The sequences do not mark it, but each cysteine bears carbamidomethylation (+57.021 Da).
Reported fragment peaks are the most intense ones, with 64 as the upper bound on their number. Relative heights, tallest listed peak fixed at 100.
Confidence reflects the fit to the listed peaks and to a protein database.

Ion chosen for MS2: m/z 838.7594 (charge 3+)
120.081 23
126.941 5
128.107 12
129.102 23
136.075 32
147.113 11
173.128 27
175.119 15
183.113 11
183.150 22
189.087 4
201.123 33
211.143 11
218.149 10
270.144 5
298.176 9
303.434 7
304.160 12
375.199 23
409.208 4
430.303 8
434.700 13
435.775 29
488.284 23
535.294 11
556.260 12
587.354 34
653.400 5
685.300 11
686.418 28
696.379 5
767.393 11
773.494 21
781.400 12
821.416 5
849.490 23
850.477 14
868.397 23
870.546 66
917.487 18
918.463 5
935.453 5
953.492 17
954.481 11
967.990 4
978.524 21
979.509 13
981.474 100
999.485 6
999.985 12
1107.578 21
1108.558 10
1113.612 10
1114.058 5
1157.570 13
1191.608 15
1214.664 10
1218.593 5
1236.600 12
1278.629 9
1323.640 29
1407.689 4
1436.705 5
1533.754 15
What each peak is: 175.119 = y1, 304.160 = y2, 375.199 = y3, 488.284 = y4, 587.354 = y5, 686.418 = y6, 849.490 = y7, 978.524 = y8, 1107.578 = y9, 1236.600 = y10, 1323.640 = y11, 1436.705 = y12, 1533.754 = y13, 767.393 = y13^2, 535.294 = b5, 868.397 = b8, 434.700 = b8^2, 981.474 = b9, 1191.608 = b11, 1278.629 = b12, 1407.689 = b13, 1218.593 = y10-18, 917.487 = b9-64, 173.128 = internal LS-28, 183.113 = internal LS-18, 183.150 = internal LP-28, 201.123 = internal LS, 211.143 = internal LP, 298.176 = internal PLS, 556.260 = internal PLSEE, 685.300 = internal PLSEEE, 136.075 = imm. Y
Interpretation: (pyro)-QRPAVM(ox)EGLPLSEEEYVVLAER - firm, 99%
PTMs: cyclisation to pyroglutamate on the N-terminus and oxidation on M6
Calculated monoisotopic mass: 2513.2472 Da
Matched intensity: 62%
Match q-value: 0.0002
Residues whose order the peaks leave open: Q1-V5, M6-G8

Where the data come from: Digestion enzyme: trypsin. The fragmentation method was HCD.